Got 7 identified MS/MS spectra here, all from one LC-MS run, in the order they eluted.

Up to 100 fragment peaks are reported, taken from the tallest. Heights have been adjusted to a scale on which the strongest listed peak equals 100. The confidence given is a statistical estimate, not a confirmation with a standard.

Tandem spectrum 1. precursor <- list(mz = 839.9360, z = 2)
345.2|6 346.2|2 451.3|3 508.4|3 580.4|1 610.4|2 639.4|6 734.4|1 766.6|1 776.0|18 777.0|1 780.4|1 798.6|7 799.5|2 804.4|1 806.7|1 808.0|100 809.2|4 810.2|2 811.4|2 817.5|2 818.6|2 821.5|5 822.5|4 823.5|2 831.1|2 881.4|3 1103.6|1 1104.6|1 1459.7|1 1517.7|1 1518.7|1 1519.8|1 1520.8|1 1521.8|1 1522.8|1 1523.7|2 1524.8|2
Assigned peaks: 451.3 (y1 +K[TMTpro]), 580.4 (y2 +E), 798.6 (y4 +AM[Oxidation]), 881.4 (b6), 799.5 (y4+i)
Rank 1: [TMTpro]-GM[Oxidation]GSLDAM[Oxidation]EK[TMTpro]
Confidence: 90%
Share of listed intensity explained: 8%

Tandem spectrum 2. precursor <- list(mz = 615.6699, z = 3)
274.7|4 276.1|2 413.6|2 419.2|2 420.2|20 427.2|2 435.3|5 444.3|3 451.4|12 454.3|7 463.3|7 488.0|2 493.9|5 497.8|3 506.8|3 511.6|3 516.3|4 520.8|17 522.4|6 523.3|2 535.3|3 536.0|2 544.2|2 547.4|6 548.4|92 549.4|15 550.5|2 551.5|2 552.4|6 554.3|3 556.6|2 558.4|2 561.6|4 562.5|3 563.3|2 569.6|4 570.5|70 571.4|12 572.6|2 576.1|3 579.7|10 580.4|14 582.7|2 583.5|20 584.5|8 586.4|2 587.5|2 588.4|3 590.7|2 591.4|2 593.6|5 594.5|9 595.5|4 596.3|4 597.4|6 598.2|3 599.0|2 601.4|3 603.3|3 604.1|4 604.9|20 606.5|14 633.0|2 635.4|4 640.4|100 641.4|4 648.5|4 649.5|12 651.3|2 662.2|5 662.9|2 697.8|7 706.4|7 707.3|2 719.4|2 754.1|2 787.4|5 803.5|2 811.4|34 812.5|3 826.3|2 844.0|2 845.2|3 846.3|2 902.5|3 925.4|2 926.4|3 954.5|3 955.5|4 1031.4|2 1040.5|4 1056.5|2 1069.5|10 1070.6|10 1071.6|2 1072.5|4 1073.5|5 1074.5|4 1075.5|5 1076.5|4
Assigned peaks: 451.4 (y1 +K[TMTpro]), 548.4 (y2 +P), 706.4 (y4 +SA), 1040.5 (b7), 520.8 (b7(2+)), 570.5 (b8(2+) +V), 649.5 (b10(2+) +SA), 580.4 (y9-H2O(2+)), 604.9 (b9-H2O(2+)), 640.4 (a3 or b10-H2O(2+)), 549.4 (y2+i), 707.3 (y4+i)
Rank 1: [TMTpro]-SM[Oxidation]EASVDVSAPK[TMTpro]
Confidence: 99%
Share of listed intensity explained: 48%

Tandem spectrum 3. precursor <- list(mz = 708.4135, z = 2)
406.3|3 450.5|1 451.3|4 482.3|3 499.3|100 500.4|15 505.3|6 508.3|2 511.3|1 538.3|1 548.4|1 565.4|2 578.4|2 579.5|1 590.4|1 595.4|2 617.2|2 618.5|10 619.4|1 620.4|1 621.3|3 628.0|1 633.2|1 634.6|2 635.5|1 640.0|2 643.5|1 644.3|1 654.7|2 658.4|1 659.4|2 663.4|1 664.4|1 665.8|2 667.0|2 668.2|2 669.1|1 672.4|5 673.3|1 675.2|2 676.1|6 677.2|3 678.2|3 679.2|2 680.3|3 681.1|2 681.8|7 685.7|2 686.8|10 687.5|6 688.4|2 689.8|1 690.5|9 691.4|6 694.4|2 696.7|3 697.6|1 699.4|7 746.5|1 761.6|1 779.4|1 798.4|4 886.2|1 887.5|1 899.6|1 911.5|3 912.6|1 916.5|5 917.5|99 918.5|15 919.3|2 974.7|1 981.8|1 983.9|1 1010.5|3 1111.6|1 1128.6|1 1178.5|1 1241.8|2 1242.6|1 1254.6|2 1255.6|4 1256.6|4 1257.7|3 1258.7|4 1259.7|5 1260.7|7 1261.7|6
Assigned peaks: 499.3 (y4), 798.4 (y7 +SPD), 911.5 (y8 +I), 1010.5 (y9 +V), 406.3 (b1 +[TMTpro]-T), 505.3 (b2 +V), 618.5 (b3 +I), 917.5 (b6 +SPD), 482.3 (y4-NH3), 687.5 (b4-H2O), 699.4 (prec-H2O(2+)), 500.4 (y4+i), 619.4 (b3+i), 912.6 (y8+i), 918.5 (b6+i)
Rank 1: [TMTpro]-TVISPDPNLR
Confidence: 99%
Share of listed intensity explained: 60%

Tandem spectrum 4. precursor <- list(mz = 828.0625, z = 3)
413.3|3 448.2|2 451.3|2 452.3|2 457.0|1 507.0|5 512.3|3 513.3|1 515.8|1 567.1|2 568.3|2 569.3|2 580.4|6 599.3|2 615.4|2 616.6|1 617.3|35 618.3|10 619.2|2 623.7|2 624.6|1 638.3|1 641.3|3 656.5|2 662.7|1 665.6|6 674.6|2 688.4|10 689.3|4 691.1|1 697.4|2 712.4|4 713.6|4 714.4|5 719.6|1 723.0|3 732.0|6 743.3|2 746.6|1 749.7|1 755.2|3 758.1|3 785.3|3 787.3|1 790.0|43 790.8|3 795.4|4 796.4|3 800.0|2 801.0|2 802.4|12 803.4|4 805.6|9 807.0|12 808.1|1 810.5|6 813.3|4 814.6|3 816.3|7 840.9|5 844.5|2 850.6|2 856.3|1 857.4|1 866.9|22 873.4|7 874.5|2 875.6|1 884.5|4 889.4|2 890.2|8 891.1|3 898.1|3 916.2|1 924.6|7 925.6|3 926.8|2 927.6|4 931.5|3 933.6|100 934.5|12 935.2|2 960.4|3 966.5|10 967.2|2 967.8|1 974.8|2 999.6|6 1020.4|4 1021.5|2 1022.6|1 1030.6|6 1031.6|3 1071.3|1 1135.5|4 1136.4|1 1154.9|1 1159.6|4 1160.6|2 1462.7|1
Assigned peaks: 617.3 (y5), 688.4 (y6 +A), 802.4 (y7 +N), 873.4 (y8 +A), 1020.4 (y9 +F), 1135.5 (y10 +D), 452.3 (b1 +[TMTpro]-F), 844.5 (b4 +YQT), 931.5 (b5 +S), 1030.6 (b6 +V), 1159.6 (b7 +E), 732.0 (b10(2+) +STD), 805.6 (b11(2+) +F), 840.9 (b12(2+) +A), 898.1 (b13(2+) +N), 933.6 (b14(2+) +A), 599.3 (y5-H2O), 618.3 (y5+i), 689.3 (y6+i), 803.4 (y7+i), 874.5 (y8+i), 1021.5 (y9+i), 1031.6 (b6+i), 1136.4 (y10+i), 1160.6 (b7+i)
Rank 1: [TMTpro]-FYQTSVESTDFANAPEESR
Confidence: 99%
Share of listed intensity explained: 46%

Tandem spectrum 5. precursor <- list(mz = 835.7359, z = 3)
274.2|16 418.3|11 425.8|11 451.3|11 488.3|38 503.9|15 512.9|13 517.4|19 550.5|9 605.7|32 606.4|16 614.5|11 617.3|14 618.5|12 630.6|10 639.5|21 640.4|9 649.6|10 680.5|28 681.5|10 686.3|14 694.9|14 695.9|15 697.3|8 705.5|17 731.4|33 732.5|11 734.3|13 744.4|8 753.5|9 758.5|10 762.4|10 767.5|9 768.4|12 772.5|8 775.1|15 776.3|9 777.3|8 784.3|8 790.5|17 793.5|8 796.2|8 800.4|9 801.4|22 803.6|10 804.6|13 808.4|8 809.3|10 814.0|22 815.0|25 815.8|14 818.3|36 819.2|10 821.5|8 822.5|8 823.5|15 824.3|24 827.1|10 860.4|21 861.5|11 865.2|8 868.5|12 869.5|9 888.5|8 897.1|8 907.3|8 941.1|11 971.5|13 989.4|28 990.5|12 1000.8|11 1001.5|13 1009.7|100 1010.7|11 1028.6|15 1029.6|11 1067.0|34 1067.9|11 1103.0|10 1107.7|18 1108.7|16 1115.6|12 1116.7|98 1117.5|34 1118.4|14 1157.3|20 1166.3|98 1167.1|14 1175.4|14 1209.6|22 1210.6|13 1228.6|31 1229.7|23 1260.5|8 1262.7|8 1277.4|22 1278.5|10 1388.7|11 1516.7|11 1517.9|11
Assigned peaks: 274.2 (y2 +VR), 488.3 (y4 +DV), 617.3 (y5 +E), 731.4 (y6 +N), 860.4 (y7 +E), 989.4 (y8 +E), 1277.4 (y10 +C[Carbamidomethyl]Q), 639.5 (y10(2+)), 695.9 (y11(2+) +L), 418.3 (b1 +[TMTpro]-L), 517.4 (b2 +V), 680.5 (b3 +Y), 767.5 (b4 +S), 868.5 (b5 +T), 1028.6 (b6 +C[Carbamidomethyl]), 1115.6 (b7 +S), 1228.6 (b8 +L), 1388.7 (b9 +C[Carbamidomethyl]), 694.9 (b9(2+)), 1516.7 (b10 +Q), 823.5 (b11(2+) +E), 1009.7 (b14(2+) +ENE), 1067.0 (b15(2+) +D), 1116.7 (b16(2+) +V), 1166.3 (b17(2+) +V), 1260.5 (y10-NH3), 681.5 (b3+i), 732.5 (y6+i), 861.5 (y7+i), 990.5 (y8+i), 1029.6 (b6+i), 1229.7 (b8+i), 1278.5 (y10+i), 1517.9 (b10+i)
Rank 1: [TMTpro]-LVYSTC[Carbamidomethyl]SLC[Carbamidomethyl]QEENEDVVR
Confidence: 99%
Share of listed intensity explained: 49%

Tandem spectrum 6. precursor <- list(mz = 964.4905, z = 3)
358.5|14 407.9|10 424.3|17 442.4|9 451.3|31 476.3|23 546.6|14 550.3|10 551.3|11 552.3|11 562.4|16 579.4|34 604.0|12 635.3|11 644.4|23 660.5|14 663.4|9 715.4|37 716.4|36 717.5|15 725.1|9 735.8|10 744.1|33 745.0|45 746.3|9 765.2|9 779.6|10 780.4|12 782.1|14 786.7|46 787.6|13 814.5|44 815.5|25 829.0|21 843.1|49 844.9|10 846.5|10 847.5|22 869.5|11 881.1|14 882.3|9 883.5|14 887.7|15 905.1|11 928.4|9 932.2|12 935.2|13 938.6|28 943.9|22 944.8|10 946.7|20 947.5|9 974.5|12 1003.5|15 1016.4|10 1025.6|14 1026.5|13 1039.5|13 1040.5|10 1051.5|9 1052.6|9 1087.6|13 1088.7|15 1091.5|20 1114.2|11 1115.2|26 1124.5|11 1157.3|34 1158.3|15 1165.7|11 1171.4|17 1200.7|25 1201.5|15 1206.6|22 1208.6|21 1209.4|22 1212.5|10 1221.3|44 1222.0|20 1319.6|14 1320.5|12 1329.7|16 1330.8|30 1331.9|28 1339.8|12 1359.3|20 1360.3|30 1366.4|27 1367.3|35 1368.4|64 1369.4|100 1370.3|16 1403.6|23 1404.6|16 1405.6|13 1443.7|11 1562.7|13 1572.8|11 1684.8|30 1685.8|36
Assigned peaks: 451.3 (y1 +K[TMTpro]), 579.4 (y2 +Q), 716.4 (y3 +H), 847.5 (y4 +M), 424.3 (y4(2+)), 1091.5 (y6 +ED), 1206.6 (y7 +D), 604.0 (y7(2+)), 1319.6 (y8 +L), 660.5 (y8(2+)), 725.1 (y9(2+) +E), 1562.7 (y10 +N), 782.1 (y10(2+)), 846.5 (y11(2+) +E), 1039.5 (y14(2+) +C[Carbamidomethyl]LL), 1124.5 (y16(2+) +AV), 1208.6 (y18(2+) +PA), 476.3 (b2 +[TMTpro]-GN), 644.4 (b4 +PA), 715.4 (b5 +A), 814.5 (b6 +V), 974.5 (b7 +C[Carbamidomethyl]), 1087.6 (b8 +L), 1200.7 (b9 +L), 1329.7 (b10 +E), 1443.7 (b11 +N), 1572.8 (b12 +E), 786.7 (b12(2+)), 1685.8 (b13 +L), 1088.7 (b17(2+)), 1157.3 (b18(2+) +H), 1221.3 (b19(2+) +Q), 562.4 (y2-NH3), 717.5 (y3+i), 815.5 (b6+i), 1201.5 (b9+i), 1320.5 (y8+i)
Rank 1: [TMTpro]-GNPAAVC[Carbamidomethyl]LLENELDEDMHQK[TMTpro]
Confidence: 99%
Share of listed intensity explained: 40%

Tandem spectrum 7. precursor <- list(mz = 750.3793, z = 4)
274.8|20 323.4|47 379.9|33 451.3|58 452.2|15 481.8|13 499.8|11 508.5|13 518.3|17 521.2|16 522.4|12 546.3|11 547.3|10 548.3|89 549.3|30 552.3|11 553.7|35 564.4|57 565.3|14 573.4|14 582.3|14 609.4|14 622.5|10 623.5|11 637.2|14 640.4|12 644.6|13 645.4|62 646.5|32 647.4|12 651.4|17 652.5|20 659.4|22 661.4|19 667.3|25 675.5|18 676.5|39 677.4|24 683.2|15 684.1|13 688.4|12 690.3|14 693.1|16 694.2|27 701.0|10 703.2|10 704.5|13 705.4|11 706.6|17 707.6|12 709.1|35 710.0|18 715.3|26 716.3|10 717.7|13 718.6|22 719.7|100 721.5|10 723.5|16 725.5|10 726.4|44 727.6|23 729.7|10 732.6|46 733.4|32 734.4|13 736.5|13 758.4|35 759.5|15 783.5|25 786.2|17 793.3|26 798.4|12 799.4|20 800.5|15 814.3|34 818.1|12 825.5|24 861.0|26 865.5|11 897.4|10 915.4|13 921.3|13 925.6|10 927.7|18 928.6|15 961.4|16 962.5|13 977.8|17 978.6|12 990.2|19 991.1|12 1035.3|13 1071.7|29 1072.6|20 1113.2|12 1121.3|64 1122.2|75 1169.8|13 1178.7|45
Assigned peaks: 451.3 (y1 +K[TMTpro]), 548.3 (y2 +P), 661.4 (y3 +L), 758.4 (y4 +P), 379.9 (y4(2+)), 927.7 (y13(2+)), 915.4 (b5), 825.5 (b11(2+)), 861.0 (b12(2+) +A), 925.6 (b13(2+) +E), 990.2 (b14(2+) +E), 1071.7 (b15(2+) +Y), 1121.3 (b16(2+) +V), 1169.8 (b17(2+) +P), 552.3 (a2), 452.2 (y1+i), 549.3 (y2+i), 759.5 (y4+i)
Rank 1: [TMTpro]-C[Carbamidomethyl]DTYATEFDLEAEEYVPLPK[TMTpro]
Confidence: 90%
Share of listed intensity explained: 23%

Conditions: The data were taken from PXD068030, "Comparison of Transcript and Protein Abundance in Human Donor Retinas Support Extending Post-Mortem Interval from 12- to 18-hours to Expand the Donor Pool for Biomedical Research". Species of origin: Homo sapiens. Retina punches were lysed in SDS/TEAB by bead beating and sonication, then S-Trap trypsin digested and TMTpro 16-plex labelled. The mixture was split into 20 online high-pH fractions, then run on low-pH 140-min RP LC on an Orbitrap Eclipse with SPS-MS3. Sample conditions: material: retina (macular punch inferior to fovea); mixed in multiplex: post-mortem interval 12 h and 18 h, 7 donors; fraction: high pH fraction 21% acetonitrile. For digestion, trypsin was used. Fragment spectra were generated by CID and measured on Orbitrap Eclipse. The fragment scans are low resolution (about ±0.5 m/z).